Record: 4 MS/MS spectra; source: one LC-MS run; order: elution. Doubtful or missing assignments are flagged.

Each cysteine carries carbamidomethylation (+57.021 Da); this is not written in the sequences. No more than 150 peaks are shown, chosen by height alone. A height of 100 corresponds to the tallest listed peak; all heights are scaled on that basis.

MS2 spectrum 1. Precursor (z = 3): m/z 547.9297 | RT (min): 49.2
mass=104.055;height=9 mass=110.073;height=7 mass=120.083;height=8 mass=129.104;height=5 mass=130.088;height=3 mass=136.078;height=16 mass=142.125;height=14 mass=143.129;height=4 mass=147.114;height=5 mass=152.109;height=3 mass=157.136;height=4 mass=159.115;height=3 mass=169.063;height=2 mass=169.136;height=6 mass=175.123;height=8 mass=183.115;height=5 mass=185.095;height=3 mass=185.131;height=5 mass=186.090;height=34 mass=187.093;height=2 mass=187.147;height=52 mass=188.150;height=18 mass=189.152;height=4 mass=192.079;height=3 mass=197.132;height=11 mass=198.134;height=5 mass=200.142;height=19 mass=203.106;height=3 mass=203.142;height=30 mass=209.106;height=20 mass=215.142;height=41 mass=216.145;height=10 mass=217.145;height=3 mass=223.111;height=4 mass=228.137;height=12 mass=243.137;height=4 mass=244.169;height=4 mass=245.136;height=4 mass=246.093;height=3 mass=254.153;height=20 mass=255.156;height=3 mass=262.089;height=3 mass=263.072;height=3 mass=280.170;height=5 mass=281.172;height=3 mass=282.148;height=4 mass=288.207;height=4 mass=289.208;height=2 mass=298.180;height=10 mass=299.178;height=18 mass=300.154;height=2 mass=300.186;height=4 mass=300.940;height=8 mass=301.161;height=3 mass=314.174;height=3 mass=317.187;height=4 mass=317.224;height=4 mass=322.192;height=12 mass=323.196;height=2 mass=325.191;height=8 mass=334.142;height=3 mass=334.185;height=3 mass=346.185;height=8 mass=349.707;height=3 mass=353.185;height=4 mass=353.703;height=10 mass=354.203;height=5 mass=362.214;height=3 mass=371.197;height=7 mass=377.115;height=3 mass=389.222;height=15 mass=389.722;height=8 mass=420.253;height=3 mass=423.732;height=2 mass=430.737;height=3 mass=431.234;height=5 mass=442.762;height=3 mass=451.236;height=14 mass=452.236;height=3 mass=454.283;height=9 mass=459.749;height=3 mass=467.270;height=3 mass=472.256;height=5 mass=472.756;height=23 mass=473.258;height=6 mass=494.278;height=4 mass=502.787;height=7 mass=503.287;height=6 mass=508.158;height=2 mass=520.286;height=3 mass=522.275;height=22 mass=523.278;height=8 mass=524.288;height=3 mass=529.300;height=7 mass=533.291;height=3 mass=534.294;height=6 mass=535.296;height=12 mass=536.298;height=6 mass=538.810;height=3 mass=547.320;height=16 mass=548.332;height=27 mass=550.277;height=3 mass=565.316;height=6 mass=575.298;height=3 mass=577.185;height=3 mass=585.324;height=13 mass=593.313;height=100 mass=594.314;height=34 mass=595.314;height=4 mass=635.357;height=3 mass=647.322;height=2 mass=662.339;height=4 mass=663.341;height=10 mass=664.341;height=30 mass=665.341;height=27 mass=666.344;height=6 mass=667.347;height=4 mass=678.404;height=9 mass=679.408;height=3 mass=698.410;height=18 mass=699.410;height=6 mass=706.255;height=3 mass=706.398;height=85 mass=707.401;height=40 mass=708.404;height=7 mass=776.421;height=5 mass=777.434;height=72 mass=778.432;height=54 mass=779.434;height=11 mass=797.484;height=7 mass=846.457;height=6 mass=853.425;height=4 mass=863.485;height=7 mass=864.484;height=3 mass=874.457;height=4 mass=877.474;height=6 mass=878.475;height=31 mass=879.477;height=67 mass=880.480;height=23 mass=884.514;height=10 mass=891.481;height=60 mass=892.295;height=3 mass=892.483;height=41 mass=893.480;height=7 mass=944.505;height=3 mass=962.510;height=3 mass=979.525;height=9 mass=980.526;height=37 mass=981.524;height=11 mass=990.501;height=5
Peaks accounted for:
mz,ion
104.055,imm. M
110.073,imm. H
129.104,y_1-H2O
130.088,y_1-NH3
136.078,imm. Y
147.114,y_1
159.115,y_3++
317.224,y_3
349.707,y_6++
442.762,y_8++
454.283,y_4
508.158,b_4
524.288,y_9++
577.185,b_5-H2O
585.324,y_5
698.410,y_6
699.410,y_6 isotope
797.484,y_7
884.514,y_8
Candidates: {"MN(+0.98)NM(+15.99)SYSVLMHGLK": "low", "M(+15.99)N(+0.98)NMSYSVLMHGLK": "very low", "M(+15.99)NN(+0.98)MSYSVLMHGLK": "very low"}
Precursor neutral mass: 1640.767 Da

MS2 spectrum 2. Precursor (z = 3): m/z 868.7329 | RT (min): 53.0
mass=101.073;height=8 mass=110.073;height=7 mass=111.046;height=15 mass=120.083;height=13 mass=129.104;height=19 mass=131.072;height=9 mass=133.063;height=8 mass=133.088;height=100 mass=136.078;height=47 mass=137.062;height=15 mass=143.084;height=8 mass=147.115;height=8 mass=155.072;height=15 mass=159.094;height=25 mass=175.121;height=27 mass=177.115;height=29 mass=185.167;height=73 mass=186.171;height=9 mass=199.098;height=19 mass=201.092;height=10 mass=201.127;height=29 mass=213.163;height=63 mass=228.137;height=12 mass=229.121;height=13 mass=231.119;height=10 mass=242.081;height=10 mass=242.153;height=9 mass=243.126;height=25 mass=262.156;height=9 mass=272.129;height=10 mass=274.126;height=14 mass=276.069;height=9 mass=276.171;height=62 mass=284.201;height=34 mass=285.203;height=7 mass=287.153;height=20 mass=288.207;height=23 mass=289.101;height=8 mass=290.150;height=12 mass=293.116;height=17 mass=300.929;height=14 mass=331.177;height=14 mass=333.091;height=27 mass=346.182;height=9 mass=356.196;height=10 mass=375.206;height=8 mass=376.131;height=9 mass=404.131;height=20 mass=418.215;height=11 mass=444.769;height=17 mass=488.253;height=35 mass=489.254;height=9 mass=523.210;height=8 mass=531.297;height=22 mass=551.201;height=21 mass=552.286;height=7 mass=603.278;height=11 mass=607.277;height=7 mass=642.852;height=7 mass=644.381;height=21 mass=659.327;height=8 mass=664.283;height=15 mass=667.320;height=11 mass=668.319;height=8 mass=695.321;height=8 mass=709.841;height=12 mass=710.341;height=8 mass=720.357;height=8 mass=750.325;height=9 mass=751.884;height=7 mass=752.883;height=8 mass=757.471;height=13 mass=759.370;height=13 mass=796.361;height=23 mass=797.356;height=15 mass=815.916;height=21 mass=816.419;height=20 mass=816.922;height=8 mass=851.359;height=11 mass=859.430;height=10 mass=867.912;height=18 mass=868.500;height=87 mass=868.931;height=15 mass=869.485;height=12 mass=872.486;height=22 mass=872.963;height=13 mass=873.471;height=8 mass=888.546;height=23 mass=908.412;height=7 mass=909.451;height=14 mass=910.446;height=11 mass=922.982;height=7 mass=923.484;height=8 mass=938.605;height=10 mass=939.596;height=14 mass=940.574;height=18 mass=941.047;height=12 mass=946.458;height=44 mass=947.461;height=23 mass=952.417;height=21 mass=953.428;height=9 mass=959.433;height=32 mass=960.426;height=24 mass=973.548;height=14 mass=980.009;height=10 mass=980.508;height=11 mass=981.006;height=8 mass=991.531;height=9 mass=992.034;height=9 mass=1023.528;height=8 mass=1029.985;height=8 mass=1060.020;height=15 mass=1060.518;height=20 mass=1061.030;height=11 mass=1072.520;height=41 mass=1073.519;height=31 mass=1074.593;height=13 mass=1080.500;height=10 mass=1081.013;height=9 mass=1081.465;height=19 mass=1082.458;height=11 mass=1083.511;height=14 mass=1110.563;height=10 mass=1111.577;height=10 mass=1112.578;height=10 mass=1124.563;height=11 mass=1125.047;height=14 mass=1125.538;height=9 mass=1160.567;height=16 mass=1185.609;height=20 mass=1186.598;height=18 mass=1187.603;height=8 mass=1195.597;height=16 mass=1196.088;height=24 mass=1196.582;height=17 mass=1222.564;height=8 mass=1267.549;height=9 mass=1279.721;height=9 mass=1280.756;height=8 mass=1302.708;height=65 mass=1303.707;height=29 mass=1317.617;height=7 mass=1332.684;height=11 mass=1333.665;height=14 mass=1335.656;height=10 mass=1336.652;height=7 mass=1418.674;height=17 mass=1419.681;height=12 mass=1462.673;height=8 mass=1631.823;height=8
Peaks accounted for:
mz,ion
101.073,imm. Q
136.078,imm. Y
159.094,imm. W
175.121,y_1
262.156,y_2
331.177,b_3-H2O
488.253,y_4
489.254,y_4 isotope
603.278,y_5
659.327,b_12-H2O++
750.325,y_6
851.359,y_7
952.417,y_8
953.428,y_8 isotope
1081.465,y_9
1222.564,b_11
1267.549,y_10
1317.617,b_12-H2O
1335.656,b_12
1336.652,b_12 isotope
Candidates: {"YKGLGEMDAEQLWETTM(+15.99)DPESR selected as M+2": "fairly high"}
Modifications: oxidation on M17
Explained intensity: 12%
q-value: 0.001
Species: Carnobacterium divergens
Precursor neutral mass: 2603.177 Da (M+2 peak)

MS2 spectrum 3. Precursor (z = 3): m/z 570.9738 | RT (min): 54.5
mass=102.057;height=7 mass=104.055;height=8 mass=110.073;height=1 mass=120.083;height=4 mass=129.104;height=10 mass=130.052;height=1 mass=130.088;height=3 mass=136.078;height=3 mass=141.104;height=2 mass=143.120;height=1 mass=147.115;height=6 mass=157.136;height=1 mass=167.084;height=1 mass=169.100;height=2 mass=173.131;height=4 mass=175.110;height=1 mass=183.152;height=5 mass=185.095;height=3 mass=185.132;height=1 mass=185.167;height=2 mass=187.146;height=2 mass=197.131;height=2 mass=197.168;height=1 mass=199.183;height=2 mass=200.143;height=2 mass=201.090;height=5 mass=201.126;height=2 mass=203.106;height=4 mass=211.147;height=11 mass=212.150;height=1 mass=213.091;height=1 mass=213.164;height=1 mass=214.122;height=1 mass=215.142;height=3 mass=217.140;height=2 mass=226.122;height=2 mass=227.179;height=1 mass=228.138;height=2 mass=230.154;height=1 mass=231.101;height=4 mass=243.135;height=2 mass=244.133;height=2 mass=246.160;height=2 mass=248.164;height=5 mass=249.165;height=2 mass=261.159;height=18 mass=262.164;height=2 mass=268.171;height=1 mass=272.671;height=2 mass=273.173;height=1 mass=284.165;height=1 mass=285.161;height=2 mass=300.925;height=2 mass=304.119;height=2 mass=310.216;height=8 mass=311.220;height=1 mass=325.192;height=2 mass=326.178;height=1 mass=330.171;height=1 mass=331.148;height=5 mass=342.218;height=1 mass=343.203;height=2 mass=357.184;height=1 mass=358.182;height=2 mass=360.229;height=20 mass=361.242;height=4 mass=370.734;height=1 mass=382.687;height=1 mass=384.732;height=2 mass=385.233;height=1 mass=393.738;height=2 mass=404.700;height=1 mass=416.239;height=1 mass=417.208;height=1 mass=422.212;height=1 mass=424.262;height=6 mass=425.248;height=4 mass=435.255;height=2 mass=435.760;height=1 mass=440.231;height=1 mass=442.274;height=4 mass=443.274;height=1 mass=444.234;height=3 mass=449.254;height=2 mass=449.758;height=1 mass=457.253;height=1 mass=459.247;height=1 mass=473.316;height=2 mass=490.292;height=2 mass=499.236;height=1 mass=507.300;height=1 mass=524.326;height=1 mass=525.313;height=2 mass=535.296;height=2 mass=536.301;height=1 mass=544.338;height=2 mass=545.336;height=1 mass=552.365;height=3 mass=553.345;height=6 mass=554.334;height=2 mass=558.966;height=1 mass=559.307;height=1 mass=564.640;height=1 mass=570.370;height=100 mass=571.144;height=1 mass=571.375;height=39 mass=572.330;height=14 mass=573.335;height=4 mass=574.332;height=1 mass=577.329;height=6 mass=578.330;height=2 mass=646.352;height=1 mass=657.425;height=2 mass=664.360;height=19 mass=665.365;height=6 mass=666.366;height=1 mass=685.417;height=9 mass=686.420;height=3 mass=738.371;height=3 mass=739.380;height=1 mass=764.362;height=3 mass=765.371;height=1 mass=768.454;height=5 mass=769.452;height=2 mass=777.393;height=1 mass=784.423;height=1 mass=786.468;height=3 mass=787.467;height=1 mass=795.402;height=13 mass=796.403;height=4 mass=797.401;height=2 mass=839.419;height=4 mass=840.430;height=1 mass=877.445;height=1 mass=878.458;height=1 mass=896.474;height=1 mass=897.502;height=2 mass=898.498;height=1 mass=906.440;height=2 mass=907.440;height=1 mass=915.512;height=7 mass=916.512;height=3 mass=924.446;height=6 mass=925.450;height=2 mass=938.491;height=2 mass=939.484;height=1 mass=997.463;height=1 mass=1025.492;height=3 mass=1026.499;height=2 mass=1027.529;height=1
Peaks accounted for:
mz,ion
102.057,imm. E
104.055,imm. M
129.104,y_1-H2O
130.088,y_1-NH3
147.115,y_1
230.154,y_2-H2O
248.164,y_2
249.165,y_2 isotope
304.119,int. SSE
330.171,int. SEL
331.148,int. LCG
361.242,y_3
384.732,b_7-H2O++
385.233,b_7-H2O++ isotope
393.738,b_7++
444.234,int. LCGI
449.254,b_8-H2O++
449.758,b_8-H2O++ isotope
459.247,b_4
490.292,y_4
564.640,p-H2O+++
577.329,y_5
578.330,y_5 isotope
646.352,y_6-H2O
657.425,a_6
664.360,y_6
665.365,y_6 isotope
666.366,y_6 2nd isotope
685.417,b_6
686.420,b_6 isotope
768.454,b_7-H2O
769.452,b_7-H2O isotope
777.393,y_7-H2O
786.468,b_7
787.467,b_7 isotope
795.402,y_7
796.403,y_7 isotope
797.401,y_7 2nd isotope
897.502,b_8-H2O
898.498,b_8-H2O isotope
906.440,y_8-H2O
907.440,y_8-H2O isotope
915.512,b_8
916.512,b_8 isotope
924.446,y_8
925.450,y_8 isotope
1025.492,y_9
1026.499,y_9 isotope
Candidates: {"KLCGILTEMSSELTK selected as M+1": "high"}
Modifications: only the fixed ones
Explained intensity: 31%
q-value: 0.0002
Species: Carnobacterium divergens
Precursor neutral mass: 1709.900 Da (M+1 peak)

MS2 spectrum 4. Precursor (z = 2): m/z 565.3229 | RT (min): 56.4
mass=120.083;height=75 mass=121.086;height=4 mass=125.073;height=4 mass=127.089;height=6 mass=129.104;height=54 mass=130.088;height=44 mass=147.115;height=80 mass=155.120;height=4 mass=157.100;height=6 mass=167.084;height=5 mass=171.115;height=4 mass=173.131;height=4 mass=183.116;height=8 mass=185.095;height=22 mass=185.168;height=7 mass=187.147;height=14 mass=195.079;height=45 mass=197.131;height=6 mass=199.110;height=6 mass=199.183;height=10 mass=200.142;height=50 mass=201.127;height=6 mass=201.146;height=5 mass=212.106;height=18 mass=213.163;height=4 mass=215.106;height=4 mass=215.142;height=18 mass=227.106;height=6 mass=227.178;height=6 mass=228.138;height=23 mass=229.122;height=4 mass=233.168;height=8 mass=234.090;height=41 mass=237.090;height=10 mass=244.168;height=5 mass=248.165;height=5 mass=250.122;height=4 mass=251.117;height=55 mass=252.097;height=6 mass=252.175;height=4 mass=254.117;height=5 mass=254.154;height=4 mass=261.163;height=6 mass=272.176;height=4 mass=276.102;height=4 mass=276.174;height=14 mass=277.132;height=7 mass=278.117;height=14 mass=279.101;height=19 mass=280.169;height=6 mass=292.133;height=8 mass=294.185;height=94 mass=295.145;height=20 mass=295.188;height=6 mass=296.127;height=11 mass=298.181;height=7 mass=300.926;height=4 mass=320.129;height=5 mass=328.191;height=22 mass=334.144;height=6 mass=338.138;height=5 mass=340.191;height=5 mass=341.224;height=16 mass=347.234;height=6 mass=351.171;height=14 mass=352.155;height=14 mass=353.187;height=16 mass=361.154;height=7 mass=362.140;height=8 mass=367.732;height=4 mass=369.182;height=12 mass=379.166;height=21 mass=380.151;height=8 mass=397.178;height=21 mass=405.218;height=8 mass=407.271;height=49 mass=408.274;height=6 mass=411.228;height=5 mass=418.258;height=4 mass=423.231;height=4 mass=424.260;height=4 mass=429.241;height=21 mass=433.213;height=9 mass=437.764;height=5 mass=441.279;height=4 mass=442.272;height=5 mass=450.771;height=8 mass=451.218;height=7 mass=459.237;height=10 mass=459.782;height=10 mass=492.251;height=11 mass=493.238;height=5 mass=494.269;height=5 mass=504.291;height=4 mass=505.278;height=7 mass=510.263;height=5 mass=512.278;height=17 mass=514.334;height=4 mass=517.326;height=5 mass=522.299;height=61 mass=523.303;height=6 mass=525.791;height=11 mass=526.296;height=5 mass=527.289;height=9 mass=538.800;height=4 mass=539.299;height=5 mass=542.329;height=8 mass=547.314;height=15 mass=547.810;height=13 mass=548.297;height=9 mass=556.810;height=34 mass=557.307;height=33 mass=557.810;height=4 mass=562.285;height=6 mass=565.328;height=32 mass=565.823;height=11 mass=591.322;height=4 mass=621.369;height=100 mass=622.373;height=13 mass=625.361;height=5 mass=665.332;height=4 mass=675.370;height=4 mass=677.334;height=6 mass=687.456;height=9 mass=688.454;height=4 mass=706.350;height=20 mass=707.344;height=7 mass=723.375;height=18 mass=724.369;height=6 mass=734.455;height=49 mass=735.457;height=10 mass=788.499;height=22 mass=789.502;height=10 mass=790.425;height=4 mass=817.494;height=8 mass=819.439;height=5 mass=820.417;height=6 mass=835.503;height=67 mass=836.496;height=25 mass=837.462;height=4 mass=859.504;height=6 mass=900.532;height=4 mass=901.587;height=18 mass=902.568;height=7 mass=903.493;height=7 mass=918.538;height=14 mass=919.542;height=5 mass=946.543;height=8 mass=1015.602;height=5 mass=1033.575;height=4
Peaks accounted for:
mz,ion
120.083,imm. F
121.086,imm. F isotope
129.104,y_1-H2O
130.088,y_1-NH3
147.115,y_1
157.100,int. T(-18.01)T-CO
167.084,int. T(-18.01)T-H2O
185.095,int. T(-18.01)T
185.168,int. LV-CO
187.147,int. TL-CO
195.079,b_2-NH3
197.131,int. TL-H2O
201.127,int. DI-CO
212.106,b_2
213.163,int. LV
215.106,int. VD
215.142,int. TL
229.122,int. DI
233.168,int. IF-CO
261.163,int. IF
276.174,y_2-H2O
277.132,b_3-H2O
278.117,b_3-NH3
280.169,int. T(-18.01)TL-H2O
294.185,y_2
295.145,b_3
295.188,y_2 isotope
298.181,int. T(-18.01)TL
328.191,int. LVD
367.732,y_6++
379.166,b_4-NH3
407.271,y_3
408.274,y_3 isotope
418.258,y_7++
429.241,int. TLVD
441.279,int. LVDI
450.771,y_8-H2O++
492.251,b_5-NH3
504.291,y_4-H2O
505.278,y_4-NH3
522.299,y_4
523.303,y_4 isotope
556.810,p-NH3++
557.307,p-NH3++ isotope
557.810,p-NH3++ 2nd isotope
565.328,p++
591.322,b_6-NH3
621.369,y_5
622.373,y_5 isotope
706.350,b_7-NH3
723.375,b_7
734.455,y_6
735.457,y_6 isotope
817.494,y_7-H2O
819.439,b_8-NH3
835.503,y_7
900.532,y_8-H2O
918.538,y_8
919.542,y_8 isotope
1015.602,y_9
Candidates: {"NPT(-18.01)TLVDIFK": "fairly high"}
Modifications: dehydration on T3
Explained intensity: 60%
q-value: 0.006
Species: Carnobacterium divergens
Precursor neutral mass: 1128.631 Da

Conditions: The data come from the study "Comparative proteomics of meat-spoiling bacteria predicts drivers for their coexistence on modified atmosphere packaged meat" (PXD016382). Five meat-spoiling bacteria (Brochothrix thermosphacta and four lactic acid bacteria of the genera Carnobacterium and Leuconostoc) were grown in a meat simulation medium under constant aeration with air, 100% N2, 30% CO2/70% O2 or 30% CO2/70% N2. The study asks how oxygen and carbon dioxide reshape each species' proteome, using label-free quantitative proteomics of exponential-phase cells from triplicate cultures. Peptides were generated by digestion with trypsin. Setup: Q Exactive HF-X, HCD.